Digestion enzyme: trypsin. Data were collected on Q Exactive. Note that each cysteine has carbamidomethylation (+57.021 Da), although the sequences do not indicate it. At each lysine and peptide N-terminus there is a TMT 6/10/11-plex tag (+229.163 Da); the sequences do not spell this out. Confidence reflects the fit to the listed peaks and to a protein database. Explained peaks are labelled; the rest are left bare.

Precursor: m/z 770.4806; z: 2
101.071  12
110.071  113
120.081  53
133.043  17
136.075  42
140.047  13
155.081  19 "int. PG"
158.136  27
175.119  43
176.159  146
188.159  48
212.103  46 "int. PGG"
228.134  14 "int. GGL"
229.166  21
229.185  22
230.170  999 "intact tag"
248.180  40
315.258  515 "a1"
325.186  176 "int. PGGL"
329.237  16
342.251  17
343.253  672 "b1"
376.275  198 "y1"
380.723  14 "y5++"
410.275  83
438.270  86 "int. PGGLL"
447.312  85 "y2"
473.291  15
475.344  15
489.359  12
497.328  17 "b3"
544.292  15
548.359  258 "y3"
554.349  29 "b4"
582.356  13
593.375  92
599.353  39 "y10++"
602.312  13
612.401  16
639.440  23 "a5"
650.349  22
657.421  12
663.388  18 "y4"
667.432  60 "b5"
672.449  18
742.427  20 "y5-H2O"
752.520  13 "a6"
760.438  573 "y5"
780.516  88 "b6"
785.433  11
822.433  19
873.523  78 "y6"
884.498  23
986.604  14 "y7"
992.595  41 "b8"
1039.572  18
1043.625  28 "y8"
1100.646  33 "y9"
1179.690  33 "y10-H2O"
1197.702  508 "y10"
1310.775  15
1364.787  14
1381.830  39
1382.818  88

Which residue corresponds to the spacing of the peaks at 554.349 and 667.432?
gap=113.083; residue=leucine or isoleucine (L/I); residue mass=113.084

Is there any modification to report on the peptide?
No, none to report.

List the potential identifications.
* IPGGLLPDTAK | 0.99